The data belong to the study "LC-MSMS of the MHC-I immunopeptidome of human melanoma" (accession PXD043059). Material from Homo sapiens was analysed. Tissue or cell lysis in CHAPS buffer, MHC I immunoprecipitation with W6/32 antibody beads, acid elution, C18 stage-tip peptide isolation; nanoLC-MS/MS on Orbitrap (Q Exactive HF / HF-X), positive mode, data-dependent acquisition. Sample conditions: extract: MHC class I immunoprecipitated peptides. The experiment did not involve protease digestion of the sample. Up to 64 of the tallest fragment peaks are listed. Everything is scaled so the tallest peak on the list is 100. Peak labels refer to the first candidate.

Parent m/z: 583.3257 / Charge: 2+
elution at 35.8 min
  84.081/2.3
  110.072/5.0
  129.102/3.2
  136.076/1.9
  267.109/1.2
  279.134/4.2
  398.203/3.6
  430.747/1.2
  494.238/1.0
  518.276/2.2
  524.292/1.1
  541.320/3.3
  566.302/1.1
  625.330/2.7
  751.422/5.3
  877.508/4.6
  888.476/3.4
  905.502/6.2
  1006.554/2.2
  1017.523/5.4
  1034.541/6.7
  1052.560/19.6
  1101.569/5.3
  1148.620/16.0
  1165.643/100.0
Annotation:
m/z 110.07: imm. H
m/z 398.20: y3
m/z 494.24: internal VQHE
m/z 524.29: b4-NH3
m/z 541.32: b4
m/z 625.33: y5
m/z 751.42: b6-NH3
m/z 877.51: a7
m/z 888.48: b7-NH3
m/z 905.50: b7
m/z 1006.55: a8
m/z 1017.52: b8-NH3
m/z 1034.54: b8
m/z 1165.64: precursor
Possible sequences: {"RIRDVQHEL": "99%"}
Elemental formula: C49H84N18O15
Error: +0.4 ppm
Cleavages seen: 4 of 8
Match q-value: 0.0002
Source protein: Complex I intermediate-associated protein 30, mitochondrial (NDUFAF1, Q9Y375)
Location: 266-274
Measured neutral mass: 1164.637 Da